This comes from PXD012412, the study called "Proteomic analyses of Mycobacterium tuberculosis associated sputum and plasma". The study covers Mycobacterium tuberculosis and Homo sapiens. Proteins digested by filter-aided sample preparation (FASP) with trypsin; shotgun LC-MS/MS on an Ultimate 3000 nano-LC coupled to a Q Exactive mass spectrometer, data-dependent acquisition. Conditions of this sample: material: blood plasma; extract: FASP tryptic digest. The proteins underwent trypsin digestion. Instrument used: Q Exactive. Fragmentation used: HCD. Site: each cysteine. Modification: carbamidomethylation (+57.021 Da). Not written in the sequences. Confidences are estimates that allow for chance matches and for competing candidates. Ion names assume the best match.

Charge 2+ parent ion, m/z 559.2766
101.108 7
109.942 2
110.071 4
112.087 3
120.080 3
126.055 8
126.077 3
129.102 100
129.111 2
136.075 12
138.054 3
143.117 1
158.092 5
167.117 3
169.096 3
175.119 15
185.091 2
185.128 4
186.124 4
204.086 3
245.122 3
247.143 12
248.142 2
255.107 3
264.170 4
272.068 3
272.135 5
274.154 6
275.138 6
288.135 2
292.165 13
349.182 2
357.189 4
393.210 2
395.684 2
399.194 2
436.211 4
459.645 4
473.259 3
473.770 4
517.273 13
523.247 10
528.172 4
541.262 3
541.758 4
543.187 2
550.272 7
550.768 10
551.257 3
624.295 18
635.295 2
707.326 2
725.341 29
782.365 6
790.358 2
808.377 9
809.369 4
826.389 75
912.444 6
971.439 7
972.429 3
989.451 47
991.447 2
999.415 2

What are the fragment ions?
ion	m/z
y1 +R	175.119
y3 +SS	349.182
y4 +S	436.211
y5 +S	523.247
y6 +T	624.295
y7 +T	725.341
y8 +T	826.389
y9 +Y	989.451
b2 +KY	292.165
b3 +T	393.210
y1-NH3	158.092
y2-NH3	245.122
y7-H2O	707.326
y8-H2O	808.377
y8-NH3	809.369
y9-H2O	971.439
y9-NH3	972.429
b2-H2O	274.154
b2-NH3	275.138
a1	101.108
a2	264.170
parent-H2O^2	550.272
parent-NH3^2	550.768
Imm-R-NH3	112.087
Imm-Y	136.075

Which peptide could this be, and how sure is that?
KYTTTSSSSR, probability 99%

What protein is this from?
Keratin, type II cytoskeletal 6A (KRT6A, P02538, Homo sapiens), residues 550 to 559 (not unique: other genes encoding it, 2).